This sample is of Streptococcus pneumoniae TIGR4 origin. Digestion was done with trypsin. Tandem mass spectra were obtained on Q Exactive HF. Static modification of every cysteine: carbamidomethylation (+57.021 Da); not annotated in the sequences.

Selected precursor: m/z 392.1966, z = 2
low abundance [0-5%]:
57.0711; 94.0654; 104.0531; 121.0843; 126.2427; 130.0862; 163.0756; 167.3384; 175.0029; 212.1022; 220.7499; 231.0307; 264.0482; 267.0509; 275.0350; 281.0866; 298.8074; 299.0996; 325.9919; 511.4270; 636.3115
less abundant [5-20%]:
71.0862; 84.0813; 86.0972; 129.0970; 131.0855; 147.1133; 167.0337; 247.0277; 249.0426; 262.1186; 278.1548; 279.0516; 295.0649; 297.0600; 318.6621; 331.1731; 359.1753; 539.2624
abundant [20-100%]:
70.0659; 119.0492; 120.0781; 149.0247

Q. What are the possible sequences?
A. FPGGFMK
Posterior probability: 95%

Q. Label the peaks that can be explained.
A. imm P = 70.07, imm K-NH3 = 84.08, imm M = 104.05, imm F = 120.08, y1-NH3 = 130.09, y1 = 147.11, int PGG = 212.10, int GGF = 262.12, y2 = 278.15, y6^2+ = 318.66, b4 = 359.18, y5 = 539.26, y6 = 636.31

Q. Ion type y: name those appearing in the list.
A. y1, y2, y5 and y6.

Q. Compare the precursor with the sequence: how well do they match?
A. The calculated m/z is 392.1965, so the error is +0.1 ppm.

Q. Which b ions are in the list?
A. b4.